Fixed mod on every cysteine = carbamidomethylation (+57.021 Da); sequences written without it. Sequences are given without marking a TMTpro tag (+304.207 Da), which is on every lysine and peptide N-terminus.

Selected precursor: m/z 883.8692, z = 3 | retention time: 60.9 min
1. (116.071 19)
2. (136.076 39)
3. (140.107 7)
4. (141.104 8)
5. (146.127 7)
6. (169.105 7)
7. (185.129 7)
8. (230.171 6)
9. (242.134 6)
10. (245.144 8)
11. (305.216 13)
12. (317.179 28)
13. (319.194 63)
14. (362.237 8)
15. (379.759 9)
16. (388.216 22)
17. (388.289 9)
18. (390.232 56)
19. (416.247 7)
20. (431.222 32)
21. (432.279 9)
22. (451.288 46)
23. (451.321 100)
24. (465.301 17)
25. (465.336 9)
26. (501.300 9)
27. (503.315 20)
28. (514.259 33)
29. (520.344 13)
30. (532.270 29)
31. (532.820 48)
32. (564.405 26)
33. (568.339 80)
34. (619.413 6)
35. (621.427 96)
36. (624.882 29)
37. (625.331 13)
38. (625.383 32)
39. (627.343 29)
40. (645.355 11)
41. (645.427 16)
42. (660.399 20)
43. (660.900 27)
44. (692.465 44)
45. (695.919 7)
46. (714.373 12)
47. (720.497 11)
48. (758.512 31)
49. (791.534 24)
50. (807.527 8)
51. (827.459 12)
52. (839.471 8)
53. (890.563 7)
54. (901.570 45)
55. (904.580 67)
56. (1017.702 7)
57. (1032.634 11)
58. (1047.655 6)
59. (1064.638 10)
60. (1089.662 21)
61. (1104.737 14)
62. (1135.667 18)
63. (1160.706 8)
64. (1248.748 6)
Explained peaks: 136.076: imm. Y, 305.216: cleaved tag, 451.321: y1, 564.405: y2, 621.427: y3, 645.427: b3, 720.497: y4, 758.512: b4, 807.527: y5, 901.570: b5, 904.580: y6, 1032.634: y8, 1064.638: b6, 1089.662: y9, 1135.667: b7, 1160.706: y10, 1248.748: b8
Candidate: LVQIE[Methyl]YALAAVAGGAPSVGIK
Confidence: 0.90
Modified residues: methylation on E5 | Formula: C110[13C]14H207N25[15N]4O33 | Explained intensity: 36% | From protein: Proteasome subunit alpha type-2 (PSMA2, P25787) | Protein positions: 19-39 | Measured neutral mass: 2648.586 Da | Residues whose order the peaks leave open: L1-Q3, A9-V11, G14-A15

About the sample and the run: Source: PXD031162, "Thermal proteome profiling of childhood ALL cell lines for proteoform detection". The sample was prepared from Homo sapiens. Conditions of this sample: material: cells; health: childhood B cell precursor acute lymphoblastic leukemia; extract: soluble protein after heat treatment; fraction: 56. For digestion, trypsin was used. The fragmentation method was HCD, and the measurements were made on Q Exactive HF.